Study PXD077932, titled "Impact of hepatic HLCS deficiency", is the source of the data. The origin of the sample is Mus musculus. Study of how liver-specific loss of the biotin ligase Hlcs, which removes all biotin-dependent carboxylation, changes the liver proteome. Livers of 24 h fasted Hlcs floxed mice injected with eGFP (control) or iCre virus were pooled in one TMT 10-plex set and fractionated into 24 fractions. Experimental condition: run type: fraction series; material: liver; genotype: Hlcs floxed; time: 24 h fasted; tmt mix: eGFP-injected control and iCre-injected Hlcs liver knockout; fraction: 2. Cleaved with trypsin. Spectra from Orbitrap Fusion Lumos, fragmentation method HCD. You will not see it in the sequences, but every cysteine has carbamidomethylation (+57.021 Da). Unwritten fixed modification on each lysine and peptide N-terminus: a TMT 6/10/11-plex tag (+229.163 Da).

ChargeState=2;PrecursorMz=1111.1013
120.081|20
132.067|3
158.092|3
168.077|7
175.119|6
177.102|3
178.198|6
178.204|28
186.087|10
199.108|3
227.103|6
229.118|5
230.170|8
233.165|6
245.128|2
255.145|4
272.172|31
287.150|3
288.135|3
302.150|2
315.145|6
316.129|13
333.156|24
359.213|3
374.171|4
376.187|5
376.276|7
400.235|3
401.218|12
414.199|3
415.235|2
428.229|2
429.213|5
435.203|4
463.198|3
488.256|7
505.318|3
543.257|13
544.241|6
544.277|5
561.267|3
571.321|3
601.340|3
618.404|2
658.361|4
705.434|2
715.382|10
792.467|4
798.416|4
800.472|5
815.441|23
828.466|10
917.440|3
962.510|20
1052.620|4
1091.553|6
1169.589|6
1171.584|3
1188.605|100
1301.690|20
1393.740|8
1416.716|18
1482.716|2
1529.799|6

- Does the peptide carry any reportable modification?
  No, none to report.

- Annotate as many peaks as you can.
  376.276: y1 +K | 505.318: y2 +E | 618.404: y3 +L | 705.434: y4 +S | 792.467: y5 +S | 1052.620: y7 +FL | 1393.740: y10 +PED | 359.213: b1 +E | 488.256: b2 +E | 601.340: b3 +L | 658.361: b4 +G | 715.382: b5 +G | 828.466: b6 +L | 1169.589: b9 +PED | 800.472: a6 | 120.081: imm. F | 230.170: cleaved tag

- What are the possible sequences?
  EELGGLPEDFLSSLEK - very strong, 99%

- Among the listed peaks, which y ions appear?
  y1, y2, y3, y4, y5, y7 and y10.